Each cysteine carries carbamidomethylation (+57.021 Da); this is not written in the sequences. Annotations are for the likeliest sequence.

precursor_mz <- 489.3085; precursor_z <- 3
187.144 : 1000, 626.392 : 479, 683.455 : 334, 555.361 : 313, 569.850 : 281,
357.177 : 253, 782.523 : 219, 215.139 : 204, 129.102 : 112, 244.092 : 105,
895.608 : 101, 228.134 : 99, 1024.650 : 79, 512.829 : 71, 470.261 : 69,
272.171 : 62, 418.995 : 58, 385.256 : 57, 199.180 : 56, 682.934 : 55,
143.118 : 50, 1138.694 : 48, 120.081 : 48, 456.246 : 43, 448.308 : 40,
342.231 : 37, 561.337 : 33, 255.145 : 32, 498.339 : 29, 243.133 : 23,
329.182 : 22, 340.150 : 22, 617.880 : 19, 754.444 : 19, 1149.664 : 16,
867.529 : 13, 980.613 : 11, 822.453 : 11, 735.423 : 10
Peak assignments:
187.144	a2
626.392	y11++
683.455	y6
555.361	y5
569.850	y10++
357.177	INE internal
782.523	y7
215.139	b2
244.092	NE internal
895.608	y8
228.134	IN internal
1024.650	y9
512.829	y9++
470.261	LINE internal
272.171	y2
385.256	y3
682.934	y12++
1138.694	y10
456.246	NELV internal
448.308	y8++
342.231	y6++
561.337	y10-NH3++
255.145	y2-NH3
498.339	y4
243.133	EL internal
617.880	y11-NH3++
Plausible peptides: {"TLINELVKGILPR": 0.99}
Mods: none; Chemical formula: C67H120N18O18; Monoisotopic mass: 1464.9028 Da; Precursor error: +0.6 ppm; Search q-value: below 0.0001; From protein: Cytoplasmic dynein 1 heavy chain 1 (DYNC1H1, Q14204); Species: Homo sapiens; Neutral mass: 1464.904 Da; Stretches of unproven order: P12-R13

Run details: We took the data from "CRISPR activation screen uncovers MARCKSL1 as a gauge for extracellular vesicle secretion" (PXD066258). The sample was taken from Homo sapiens. Proteins were subjected to digestion with trypsin. Peptide fragmentation: HCD.